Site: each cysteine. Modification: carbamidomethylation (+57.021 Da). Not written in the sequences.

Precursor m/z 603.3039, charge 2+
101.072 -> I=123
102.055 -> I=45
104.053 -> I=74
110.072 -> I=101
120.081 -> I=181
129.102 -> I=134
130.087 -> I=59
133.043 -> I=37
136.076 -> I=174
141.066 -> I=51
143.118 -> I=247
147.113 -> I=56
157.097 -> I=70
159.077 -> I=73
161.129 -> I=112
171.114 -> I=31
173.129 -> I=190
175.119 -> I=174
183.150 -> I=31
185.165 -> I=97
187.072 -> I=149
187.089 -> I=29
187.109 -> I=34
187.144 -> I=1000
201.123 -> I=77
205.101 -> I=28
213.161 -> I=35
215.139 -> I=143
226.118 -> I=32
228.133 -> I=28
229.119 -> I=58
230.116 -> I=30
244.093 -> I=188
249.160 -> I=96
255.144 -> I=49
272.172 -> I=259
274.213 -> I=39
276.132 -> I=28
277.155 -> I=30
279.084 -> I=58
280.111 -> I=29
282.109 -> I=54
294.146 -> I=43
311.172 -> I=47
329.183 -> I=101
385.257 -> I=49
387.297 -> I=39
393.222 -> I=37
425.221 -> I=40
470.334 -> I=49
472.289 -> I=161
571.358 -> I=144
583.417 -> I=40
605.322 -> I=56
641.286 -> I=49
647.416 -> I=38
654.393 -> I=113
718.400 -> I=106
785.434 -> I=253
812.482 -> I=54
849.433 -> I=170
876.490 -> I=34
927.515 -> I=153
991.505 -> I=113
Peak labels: 175.119 is y1 | 272.172 is y2 | 385.257 is y3 | 472.289 is y4 | 571.358 is y5 | 718.400 is y6 | 849.433 is y7 | 425.221 is y7^2 | 187.072 is b2 | 244.093 is b3 | 255.144 is y2-NH3 | 654.393 is y6-CH4SO | 785.434 is y7-CH4SO | 393.222 is y7-CH4SO^2 | 159.077 is a2 | 102.055 is E immonium | 104.053 is M immonium
Top hit: GEGIMM(ox)VSIPR
Chance of being right: 0.95
Modified residues: oxidation on M6 | Molecular formula: C50H88N14O16S2 | Matched intensity: 32% | Protein match: Venom factor isoform X1 (LOC106592053, A0ABM3DZ83) | Residues the ladder does not order: G1-E2

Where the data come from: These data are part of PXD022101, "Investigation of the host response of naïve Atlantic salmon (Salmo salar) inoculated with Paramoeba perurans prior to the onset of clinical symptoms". Sample origin: Salmo salar. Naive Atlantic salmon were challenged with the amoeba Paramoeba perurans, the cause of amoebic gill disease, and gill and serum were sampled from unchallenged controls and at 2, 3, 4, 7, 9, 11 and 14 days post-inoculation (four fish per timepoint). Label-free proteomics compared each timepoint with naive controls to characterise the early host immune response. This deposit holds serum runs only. The sample: material: blood serum. Cleaved with trypsin. Acquisition: HCD on Q Exactive.